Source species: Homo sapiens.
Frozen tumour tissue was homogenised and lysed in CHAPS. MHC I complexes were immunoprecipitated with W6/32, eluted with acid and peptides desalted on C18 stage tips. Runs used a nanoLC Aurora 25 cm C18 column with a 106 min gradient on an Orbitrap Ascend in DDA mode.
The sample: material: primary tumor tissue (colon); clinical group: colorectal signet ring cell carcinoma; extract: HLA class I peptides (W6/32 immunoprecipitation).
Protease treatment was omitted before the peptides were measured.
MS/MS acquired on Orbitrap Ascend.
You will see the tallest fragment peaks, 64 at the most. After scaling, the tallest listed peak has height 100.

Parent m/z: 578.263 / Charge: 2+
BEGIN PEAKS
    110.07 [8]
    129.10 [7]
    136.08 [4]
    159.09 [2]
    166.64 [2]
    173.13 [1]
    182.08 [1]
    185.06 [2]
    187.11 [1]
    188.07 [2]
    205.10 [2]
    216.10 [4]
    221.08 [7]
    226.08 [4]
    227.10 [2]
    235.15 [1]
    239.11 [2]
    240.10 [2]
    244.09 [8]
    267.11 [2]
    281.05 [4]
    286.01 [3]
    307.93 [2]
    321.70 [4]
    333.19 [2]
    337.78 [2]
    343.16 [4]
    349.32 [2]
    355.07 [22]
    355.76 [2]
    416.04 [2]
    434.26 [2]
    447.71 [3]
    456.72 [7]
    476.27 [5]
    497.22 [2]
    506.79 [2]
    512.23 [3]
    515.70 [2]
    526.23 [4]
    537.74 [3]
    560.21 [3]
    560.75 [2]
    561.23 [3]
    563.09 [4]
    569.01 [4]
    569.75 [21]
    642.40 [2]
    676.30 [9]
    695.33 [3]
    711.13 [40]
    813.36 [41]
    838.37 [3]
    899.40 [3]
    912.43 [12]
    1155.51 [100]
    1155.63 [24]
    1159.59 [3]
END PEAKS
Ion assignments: y1 +W = 205.10, y5 = 676.30, y6 +H = 813.36, y7 +V = 912.43, y7++ = 456.72, b2 +NE = 244.09, b3 +V = 343.16, b7++ = 447.71, y8-H2O++ = 512.23, b2-H2O = 226.08, a2 = 216.10, precursor-NH3++ = 569.75, precursor = 1155.51, immonium H = 110.07, immonium W = 159.09
Candidate: NEVHEREGW
Estimated confidence: confident, 99%
Competing matches: n/a
Calculated monoisotopic mass: 1154.5105 Da; Share of listed intensity explained: 54%; Cleavages seen: 5 of 8; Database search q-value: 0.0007; Taxon: Homo sapiens; Order not shown by the fragments: N1-E2, E5-E7